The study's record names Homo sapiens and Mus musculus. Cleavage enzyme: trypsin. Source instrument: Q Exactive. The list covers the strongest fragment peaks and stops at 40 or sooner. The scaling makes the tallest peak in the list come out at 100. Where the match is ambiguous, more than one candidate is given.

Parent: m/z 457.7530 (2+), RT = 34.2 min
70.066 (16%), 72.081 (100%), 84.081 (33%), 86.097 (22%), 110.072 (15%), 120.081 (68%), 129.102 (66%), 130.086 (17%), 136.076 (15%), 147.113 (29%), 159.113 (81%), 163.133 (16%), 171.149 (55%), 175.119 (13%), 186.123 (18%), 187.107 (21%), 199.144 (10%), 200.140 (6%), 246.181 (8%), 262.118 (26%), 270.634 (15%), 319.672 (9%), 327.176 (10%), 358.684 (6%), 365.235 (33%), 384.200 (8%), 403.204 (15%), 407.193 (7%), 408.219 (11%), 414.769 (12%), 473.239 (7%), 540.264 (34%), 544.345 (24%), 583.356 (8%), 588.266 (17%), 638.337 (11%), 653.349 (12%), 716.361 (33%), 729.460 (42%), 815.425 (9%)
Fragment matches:
72.08	imm. V
84.08	imm. K-NH3
129.10	y1-H2O+
130.09	y1-NH3+
136.08	imm. Y
147.11	y1+
171.15	a2+
199.14	b2+
358.68	y5++
407.19	int(KDY)
408.22	y6++
473.24	y3+
588.27	y4+
716.36	y5+
815.43	y6+
Candidates:
1) VVKDYYK (prob. 99%)
Mods: none
Formula: C44H67N9O12
Mass error: +0.6 ppm
Explained intensity: 43%
Cleavages seen: 5 of 6
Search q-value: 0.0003
Precursor neutral mass: 913.491 Da
Order not fixed by the main ion series: none